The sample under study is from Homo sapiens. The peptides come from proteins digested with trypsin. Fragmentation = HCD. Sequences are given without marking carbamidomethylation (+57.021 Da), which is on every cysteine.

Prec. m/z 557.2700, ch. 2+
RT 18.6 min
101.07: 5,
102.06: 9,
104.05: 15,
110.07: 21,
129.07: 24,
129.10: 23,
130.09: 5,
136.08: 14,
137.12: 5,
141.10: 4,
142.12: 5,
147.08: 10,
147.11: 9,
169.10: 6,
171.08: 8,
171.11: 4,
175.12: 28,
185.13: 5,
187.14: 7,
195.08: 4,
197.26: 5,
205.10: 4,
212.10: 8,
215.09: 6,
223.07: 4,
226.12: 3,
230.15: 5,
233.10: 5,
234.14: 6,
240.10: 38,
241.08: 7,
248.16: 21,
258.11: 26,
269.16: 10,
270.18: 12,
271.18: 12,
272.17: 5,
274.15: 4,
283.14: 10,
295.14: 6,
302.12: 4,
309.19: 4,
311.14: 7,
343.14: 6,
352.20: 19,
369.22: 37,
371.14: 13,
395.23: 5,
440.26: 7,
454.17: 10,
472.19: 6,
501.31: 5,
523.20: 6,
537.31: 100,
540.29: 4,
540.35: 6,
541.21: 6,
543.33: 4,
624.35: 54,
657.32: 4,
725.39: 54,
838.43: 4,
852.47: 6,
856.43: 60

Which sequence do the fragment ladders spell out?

Charge 2+ and m/z 557.2700 put the neutral mass of the precursor at 1112.525 Da.

The y-ion series, read from the C-terminus, with a start of 19.018 (water plus a proton):
y1 175.12: +156.10 = R
y2 272.17: +97.05 = P
y3 369.22: +97.05 = P
y4 440.26: +71.04 = A
y5 537.31: +97.05 = P
y6 624.35: +87.04 = S
y7 725.39: +101.04 = T
y8 856.43: +131.04 = M
From the final y ion to the full peptide (MH+): 257.10 = possibly A + W, or C(+57.02) + P, or E + Q

Putting the steps together: [257.10]MTSPAPPR. This is not a full sequence.

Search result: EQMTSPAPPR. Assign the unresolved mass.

257.10: EQ, 257.101 by calculation
Peptide mass: 1112.528 Da (calculated).

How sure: confident
Peak annotations: 537.31 y5; 856.43 y8; 725.39 y7; 624.35 y6; 240.10 b2-18; 369.22 y3; 175.12 y1; 258.11 b2; 352.20 y3-17; 104.05 imm(M); 371.14 b3-18; 269.16 y5(2+); 102.06 a1; 440.26 y4; 241.08 b2-17; 472.19 b4-18; 169.10 internal-PA; 215.09 internal-MT-18; 272.17 y2; 101.07 imm(Q); 233.10 internal-MT; 141.10 internal-PA-28; 205.10 internal-MT-28; 838.43 y8-18